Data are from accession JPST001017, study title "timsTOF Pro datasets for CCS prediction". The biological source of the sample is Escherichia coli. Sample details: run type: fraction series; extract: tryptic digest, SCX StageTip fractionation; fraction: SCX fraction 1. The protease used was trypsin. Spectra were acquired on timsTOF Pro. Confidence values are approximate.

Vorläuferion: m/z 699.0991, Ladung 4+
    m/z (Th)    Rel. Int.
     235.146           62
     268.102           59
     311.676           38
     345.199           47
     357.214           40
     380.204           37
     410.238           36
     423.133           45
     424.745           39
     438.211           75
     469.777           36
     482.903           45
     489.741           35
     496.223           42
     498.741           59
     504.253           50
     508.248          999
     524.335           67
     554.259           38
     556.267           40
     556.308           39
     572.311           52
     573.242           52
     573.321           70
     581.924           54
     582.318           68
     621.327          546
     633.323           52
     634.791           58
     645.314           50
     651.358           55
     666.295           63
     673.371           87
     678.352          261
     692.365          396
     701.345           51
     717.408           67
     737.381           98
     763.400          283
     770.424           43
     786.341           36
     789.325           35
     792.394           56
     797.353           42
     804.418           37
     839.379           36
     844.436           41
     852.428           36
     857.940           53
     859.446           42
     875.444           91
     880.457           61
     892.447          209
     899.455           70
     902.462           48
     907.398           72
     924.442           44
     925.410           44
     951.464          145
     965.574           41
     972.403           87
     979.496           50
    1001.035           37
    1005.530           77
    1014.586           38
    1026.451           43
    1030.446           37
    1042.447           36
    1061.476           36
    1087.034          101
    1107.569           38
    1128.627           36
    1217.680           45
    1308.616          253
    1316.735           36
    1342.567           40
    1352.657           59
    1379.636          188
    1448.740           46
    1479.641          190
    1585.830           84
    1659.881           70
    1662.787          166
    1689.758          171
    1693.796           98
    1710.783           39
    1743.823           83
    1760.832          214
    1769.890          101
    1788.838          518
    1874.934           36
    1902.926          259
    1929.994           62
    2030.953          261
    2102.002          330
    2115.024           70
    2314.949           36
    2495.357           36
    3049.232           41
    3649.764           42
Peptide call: AGEHIGIC(+57.02)SVC(+57.02)SAHPLVIEAALAFDR (99%)
Mods: carbamidomethylation on C8 and carbamidomethylation on C11; Chemical formula: C121H193N35O37S2; Calculated mass: 2792.3738 Da; Explained intensity: 51%; Bonds covered: 13 of 25; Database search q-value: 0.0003; Source protein: D-tagatose-1,6-bisphosphate aldolase subunit GatZ (gatZ, Q8X7H4); Neutral mass: 2792.367 Da
Ion assignments: 438.211 -> y8-NH3 2+ | 508.248 -> b5 | 621.327 -> y5 | 678.352 -> b7 | 692.365 -> y6 | 701.345 -> b20 3+ | 763.400 -> y7 | 892.447 -> y8 | 907.398 -> b9-H2O | 925.410 -> b9 | 951.464 -> b18 2+ | 1005.530 -> y9 | 1087.034 -> b21 2+ | 1217.680 -> y11 | 1342.567 -> b13 | 1352.657 -> y25-H2O 2+ | 1479.641 -> b14 | 1689.758 -> b16 | 1769.890 -> y16 | 1788.838 -> b17 | 2030.953 -> b19 | 2102.002 -> b20